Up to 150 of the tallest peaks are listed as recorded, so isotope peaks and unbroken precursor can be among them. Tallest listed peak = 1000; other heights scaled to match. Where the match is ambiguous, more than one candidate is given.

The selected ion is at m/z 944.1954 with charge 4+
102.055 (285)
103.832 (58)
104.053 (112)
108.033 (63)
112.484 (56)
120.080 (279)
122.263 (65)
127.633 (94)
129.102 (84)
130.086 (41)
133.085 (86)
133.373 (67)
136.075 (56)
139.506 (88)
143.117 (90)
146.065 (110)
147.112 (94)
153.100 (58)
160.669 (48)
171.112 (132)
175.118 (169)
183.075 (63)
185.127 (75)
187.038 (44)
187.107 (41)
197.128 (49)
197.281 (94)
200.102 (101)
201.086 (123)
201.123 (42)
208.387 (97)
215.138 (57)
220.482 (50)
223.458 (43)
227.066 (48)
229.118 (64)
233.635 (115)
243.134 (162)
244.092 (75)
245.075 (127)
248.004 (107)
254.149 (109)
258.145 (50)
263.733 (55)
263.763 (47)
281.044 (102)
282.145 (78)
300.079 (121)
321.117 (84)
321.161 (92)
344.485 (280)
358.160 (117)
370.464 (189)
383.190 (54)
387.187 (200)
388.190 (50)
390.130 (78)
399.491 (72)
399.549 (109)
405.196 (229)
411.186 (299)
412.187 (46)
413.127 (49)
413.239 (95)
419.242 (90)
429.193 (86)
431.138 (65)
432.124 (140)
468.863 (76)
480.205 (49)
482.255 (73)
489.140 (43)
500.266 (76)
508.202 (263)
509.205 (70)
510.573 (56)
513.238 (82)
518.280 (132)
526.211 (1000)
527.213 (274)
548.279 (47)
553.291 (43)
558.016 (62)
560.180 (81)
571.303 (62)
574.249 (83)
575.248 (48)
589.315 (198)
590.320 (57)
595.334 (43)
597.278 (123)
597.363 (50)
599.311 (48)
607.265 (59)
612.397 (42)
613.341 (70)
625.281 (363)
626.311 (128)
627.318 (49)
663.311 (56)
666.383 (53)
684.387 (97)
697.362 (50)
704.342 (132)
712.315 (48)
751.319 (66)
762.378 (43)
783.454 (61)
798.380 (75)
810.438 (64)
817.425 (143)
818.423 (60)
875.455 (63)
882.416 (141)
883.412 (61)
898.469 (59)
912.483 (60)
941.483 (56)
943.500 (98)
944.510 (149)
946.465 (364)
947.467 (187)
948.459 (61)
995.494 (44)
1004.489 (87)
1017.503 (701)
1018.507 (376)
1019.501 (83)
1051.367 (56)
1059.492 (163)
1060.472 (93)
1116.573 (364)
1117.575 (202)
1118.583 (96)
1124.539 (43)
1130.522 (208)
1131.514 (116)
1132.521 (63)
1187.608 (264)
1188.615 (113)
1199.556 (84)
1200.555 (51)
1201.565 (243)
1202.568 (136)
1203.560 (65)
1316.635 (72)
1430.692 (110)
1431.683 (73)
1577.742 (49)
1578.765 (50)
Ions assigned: 147.112 y1; 405.196 y3; 518.280 y4; 589.315 y5; 704.342 y6; 817.425 y7; 946.465 y8; 1017.503 y9; 1116.573 y10; 1187.608 y11; 1430.692 y13; 282.145 b3; 411.186 b4; 526.211 b5; 625.281 b6; 712.315 b7; 882.416 b9; 995.494 b10; 1124.539 b11; 129.102 y1-18; 130.086 y1-17; 258.145 y2-18; 387.187 y3-18; 500.266 y4-18; 571.303 y5-18; 508.202 b5-18; 607.265 b6-18; 751.319 b8-18; 254.149 a3; 383.190 a4; 143.117 int. GL-28; 171.112 int. GL; 183.075 int. EA-18; 185.127 int. LA; 187.107 int. VS; 201.086 int. EA; 201.123 int. VE-28; 215.138 int. LE-28; 227.066 int. ED-18; 229.118 int. VE; 243.134 int. LE; 244.092 int. NE; 245.075 int. ED; 358.160 int. LED; 413.239 int. GLLE; 429.193 int. AELD; 431.138 int. EADD; 489.140 int. DDEE; 102.055 imm E; 120.080 imm F; 388.190 y3-18 isotope; 412.187 b4 isotope; 509.205 b5-18 isotope; 527.213 b5 isotope; 590.320 y5 isotope; 818.423 y7 isotope; 883.412 b9 isotope; 947.467 y8 isotope; 1018.507 y9 isotope; 1117.575 y10 isotope; 1118.583 y10 2nd isotope; 1188.615 y11 isotope; 1431.683 y13 isotope
Assignment: (pyro)-QGLEDVSGLLELAVEADDEETFNEAVAELDALEEK
Match probability: 99%
PTMs: cyclisation to pyroglutamate on the N-terminus | Chemical formula: C162H253N37O66 | Matched intensity: 57% | Backbone bonds with an ion: 19 of 34 | Protein match: Peptide chain release factor 2 (prfB, P66024) | Residues: 75-109 | Precursor neutral mass: 3772.752 Da | Residues whose order the peaks leave open: Q1-L3, G8-L9, L12-F22, N23-E24

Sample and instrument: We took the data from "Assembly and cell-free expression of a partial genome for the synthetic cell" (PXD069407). Sample details: material: cell-free expression reaction (PURE system); time: 16 h at 37 °C; extract: tryptic digest. Peptides were generated by digestion with trypsin. Instrument | Q Exactive.